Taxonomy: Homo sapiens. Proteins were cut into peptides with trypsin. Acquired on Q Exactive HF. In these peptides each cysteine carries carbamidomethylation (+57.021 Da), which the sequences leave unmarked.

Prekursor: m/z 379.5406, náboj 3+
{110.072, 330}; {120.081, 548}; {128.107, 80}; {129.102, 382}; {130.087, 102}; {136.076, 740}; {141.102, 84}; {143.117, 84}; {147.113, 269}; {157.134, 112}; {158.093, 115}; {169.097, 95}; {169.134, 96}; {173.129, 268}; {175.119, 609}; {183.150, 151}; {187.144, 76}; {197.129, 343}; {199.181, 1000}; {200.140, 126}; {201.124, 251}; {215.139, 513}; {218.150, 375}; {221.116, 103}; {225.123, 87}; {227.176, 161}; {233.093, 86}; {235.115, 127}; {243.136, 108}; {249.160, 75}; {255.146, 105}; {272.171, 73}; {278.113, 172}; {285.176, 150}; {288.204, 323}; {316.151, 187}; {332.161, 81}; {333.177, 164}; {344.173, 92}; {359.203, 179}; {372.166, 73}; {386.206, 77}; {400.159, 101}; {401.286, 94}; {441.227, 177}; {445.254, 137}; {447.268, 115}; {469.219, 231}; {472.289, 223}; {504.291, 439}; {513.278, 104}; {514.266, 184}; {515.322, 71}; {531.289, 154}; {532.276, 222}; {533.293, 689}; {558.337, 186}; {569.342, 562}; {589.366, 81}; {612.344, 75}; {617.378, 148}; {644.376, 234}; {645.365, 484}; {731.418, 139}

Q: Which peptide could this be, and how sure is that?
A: KNYSEVQIR
ID confidence: probable, 85%
Alternatives: SINAFRETAK, unlikely, 5%
The evidence is split between these peptides.

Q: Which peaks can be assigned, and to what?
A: Imm-Y = 136.076; y1-NH3 = 158.093; y1 = 175.119; y2 = 288.204; y4 = 515.322; y5 = 644.376; y6 = 731.418